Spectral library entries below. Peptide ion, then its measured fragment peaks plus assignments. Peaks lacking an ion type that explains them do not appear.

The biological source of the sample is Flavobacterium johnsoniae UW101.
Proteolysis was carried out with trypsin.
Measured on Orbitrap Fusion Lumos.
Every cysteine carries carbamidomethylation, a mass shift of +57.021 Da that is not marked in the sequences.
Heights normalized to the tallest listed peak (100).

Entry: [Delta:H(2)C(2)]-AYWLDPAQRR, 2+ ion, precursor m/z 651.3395
BEGIN PEAKS
136.075 = 1% [Imm-Y]
159.091 = 11% [Imm-W]
175.118 = 11% [y1]
233.128 = 33% [a2]
261.122 = 23% [b2]
300.170 = 1% [internal WL]
305.675 = 3% [y5-NH3²⁺]
314.187 = 100% [y5²⁺]
362.695 = 1% [y6-H2O²⁺]
415.196 = 6% [internal WLD]
447.201 = 11% [b3]
453.255 = 8% [internal PAQR]
513.284 = 1% [y4-NH3]
521.282 = 3% [y8²⁺]
560.286 = 3% [b4]
602.815 = 3% [y9²⁺]
610.339 = 20% [y5-NH3]
627.366 = 37% [y5]
675.311 = 5% [b5]
725.365 = 7% [y6-NH3]
742.394 = 4% [y6]
838.449 = 6% [y7-NH3]
855.476 = 4% [y7]
1024.526 = 6% [y8-NH3]
1041.554 = 3% [y8]
1127.559 = 3% [b9]
END PEAKS
Reliability: 0.85

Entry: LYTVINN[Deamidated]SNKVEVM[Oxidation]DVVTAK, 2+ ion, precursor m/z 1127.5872
BEGIN PEAKS
200.139 = 9% [y2-H2O]
201.123 = 22% [y2-NH3]
218.150 = 32% [y2]
228.135 = 8% [internal IN]
249.160 = 49% [a2]
277.155 = 76% [b2]
314.207 = 11% [internal TVI]
319.198 = 75% [y3]
360.192 = 96% [b3-H2O]
362.138 = 9% [internal VM[Oxidation]D]
378.203 = 100% [b3]
418.266 = 34% [y4]
449.276 = 21% [a4]
459.261 = 75% [b4-H2O]
477.271 = 35% [b4]
517.336 = 29% [y5]
562.361 = 7% [a5]
572.347 = 9% [b5-H2O]
590.355 = 14% [b5]
632.368 = 14% [y6]
715.402 = 15% [y7-CH4SO]
779.399 = 11% [y7]
801.414 = 12% [b7-H2O]
814.465 = 11% [y8-CH4SO]
878.460 = 9% [y8]
943.511 = 19% [y9-CH4SO]
1007.505 = 15% [y9]
1042.578 = 11% [y10-CH4SO]
1095.586 = 22% [p-CH4SO²⁺]
1106.574 = 12% [y10]
1170.677 = 9% [y11-CH4SO]
1348.713 = 10% [y12]
1371.750 = 20% [y13-CH4SO]
1376.712 = 19% [b12]
1435.750 = 14% [y13]
1486.779 = 18% [y14-CH4SO]
1550.780 = 13% [y14]
1600.828 = 20% [y15-CH4SO]
1601.823 = 28% [y15-CH4SO isotope]
1664.812 = 17% [y15]
1777.896 = 11% [y16]
END PEAKS
Reliability: 0.95